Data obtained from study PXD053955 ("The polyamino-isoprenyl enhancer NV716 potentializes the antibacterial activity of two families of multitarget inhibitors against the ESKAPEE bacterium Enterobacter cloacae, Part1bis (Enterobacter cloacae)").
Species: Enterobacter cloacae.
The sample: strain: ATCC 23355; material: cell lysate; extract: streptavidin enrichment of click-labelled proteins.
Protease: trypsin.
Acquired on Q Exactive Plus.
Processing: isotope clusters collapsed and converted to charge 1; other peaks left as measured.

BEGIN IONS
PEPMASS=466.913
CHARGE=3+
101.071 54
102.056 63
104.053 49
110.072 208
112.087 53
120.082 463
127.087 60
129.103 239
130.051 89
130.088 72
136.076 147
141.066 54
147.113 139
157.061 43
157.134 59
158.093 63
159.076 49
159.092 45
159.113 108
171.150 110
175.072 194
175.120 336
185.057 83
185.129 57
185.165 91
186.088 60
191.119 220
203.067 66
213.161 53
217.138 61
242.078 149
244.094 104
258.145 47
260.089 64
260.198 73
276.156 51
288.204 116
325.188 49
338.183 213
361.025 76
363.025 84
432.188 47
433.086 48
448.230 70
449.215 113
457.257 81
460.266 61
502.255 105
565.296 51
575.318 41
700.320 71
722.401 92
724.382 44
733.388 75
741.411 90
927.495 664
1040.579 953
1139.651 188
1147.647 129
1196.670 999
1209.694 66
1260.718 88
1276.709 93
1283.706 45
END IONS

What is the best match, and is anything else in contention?
DSGVIWQRPQGR, secure, 99%

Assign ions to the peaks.
1196.670 = y10, 1040.579 = y8, 927.495 = y7, 175.120 = y1, 175.072 = a2, 1139.651 = y9, 242.078 = b3-H2O, 185.165 = internal VI-CO, 741.411 = y6, 185.057 = b2-H2O, 457.257 = y4, 203.067 = b2, 260.089 = b3, 158.093 = y1-NH3, 186.088 = internal QG, 101.071 = imm Q, 213.161 = internal VI, 112.087 = imm R-NH3, 159.092 = imm W, 1283.706 = y11, 724.382 = y6-NH3